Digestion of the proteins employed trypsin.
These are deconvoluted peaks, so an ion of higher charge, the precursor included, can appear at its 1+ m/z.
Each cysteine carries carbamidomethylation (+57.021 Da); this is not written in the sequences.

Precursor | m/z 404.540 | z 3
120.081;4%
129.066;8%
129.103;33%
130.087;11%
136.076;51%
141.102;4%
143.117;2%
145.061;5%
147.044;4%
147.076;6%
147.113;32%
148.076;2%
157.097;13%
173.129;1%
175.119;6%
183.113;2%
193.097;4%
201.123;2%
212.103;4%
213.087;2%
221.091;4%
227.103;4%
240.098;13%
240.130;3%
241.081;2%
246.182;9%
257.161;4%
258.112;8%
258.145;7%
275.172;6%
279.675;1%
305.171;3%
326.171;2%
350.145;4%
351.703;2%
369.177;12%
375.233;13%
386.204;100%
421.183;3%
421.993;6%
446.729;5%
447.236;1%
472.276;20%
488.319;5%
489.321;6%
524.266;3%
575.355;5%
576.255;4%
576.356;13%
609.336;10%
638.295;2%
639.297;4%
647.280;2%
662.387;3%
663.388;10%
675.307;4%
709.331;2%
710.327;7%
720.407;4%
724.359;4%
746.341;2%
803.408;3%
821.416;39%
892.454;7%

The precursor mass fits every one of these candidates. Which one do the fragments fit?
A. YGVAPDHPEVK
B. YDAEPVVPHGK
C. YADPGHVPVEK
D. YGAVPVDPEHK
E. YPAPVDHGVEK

Best fit: A
The b and y ions that match come to 10 for A, 2 for B, 2 for C, 4 for D and 1 for E.

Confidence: 0.99
Matched peaks: 147.113 y1 | 246.182 y2 | 472.276 y4 | 609.336 y5 | 305.171 y5^2 | 724.359 y6 | 821.416 y7 | 892.454 y8 | 446.729 y8^2 | 221.091 b2 | 129.103 y1-18 | 130.087 y1-17 | 803.408 y7-18 | 193.097 a2 | 326.171 int(PEV) | 350.145 int(PDH) | 421.183 int(APDH) | 675.307 int(PDHPEV) | 136.076 imm. Y